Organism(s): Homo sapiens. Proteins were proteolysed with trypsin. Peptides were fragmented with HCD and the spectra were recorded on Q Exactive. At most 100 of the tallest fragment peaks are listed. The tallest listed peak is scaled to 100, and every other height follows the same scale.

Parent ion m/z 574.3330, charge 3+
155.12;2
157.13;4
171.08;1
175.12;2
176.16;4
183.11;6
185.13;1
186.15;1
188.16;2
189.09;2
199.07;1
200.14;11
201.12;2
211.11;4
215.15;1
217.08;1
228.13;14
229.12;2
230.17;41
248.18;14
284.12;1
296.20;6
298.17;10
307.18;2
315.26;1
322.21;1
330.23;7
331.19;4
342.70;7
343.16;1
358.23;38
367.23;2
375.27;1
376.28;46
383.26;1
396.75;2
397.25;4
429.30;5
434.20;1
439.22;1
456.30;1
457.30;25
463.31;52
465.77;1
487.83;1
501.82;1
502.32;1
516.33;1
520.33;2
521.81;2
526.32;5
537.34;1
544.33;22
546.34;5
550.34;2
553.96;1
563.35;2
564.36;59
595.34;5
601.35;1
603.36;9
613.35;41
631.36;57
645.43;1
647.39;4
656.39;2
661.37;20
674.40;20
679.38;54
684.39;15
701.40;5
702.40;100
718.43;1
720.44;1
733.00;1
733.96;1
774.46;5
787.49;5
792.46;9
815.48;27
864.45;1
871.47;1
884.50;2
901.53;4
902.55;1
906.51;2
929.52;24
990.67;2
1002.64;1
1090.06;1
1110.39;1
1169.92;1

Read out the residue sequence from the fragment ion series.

Precursor neutral mass is 1719.977 Da (m/z 574.3330, charge state 3+).

y-ion ladder, read starting at the C-terminus, from H2O plus a proton (19.018):
y1 376.28: +357.26 = K(+229.16)
y2 463.31: +87.03 = S
y3 564.36: +101.05 = T
y4 679.38: +115.02 = D
y5 792.46: +113.08 = L/I
y6 906.51: +114.05 = N
Going from the last y ion to the whole peptide (MH+): 814.47 = residues left unassigned

b-ion ladder, read starting at the N-terminus, from a single proton (1.007):
b1 358.23: +357.22 = Q with the terminal +229.16
b2 457.30: +99.07 = V
b3 544.33: +87.03 = S
b4 631.36: +87.03 = S
b5 702.40: +71.04 = A
b6 815.48: +113.08 = L/I
b7 929.52: +114.04 = N

The matching peptide is [TMT6plex]-QVSSALNLDTSK[TMT6plex]; 1719.977 Da is its calculated mass. Note that the steps do not separate L from I.

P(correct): 99%
Explained peaks:
y1: 376.28
y2: 463.31
y3: 564.36
y4: 679.38
y5: 792.46
y6: 906.51
b1: 358.23
b2: 457.30
b3: 544.33
b4: 631.36
b5: 702.40
b6: 815.48
b7: 929.52
y3-H2O: 546.34
y4-H2O: 661.37
y4-H2O^2: 331.19
y5-H2O: 774.46
b3-H2O: 526.32
b4-H2O: 613.35
b5-H2O: 684.39
a1: 330.23
a2: 429.30
a3: 516.33
a4: 603.36
a5: 674.40
a6: 787.49
a7: 901.53
internal-AL-CO: 157.13
internal-TS-H2O: 171.08
internal-AL: 185.13
internal-TS: 189.09
internal-DT-H2O: 199.07
internal-LN-CO: 200.14
internal-LD-CO: 201.12
internal-DT: 217.08
internal-LN: 228.13
internal-LD: 229.12
internal-NLD: 343.16
intact tag: 230.17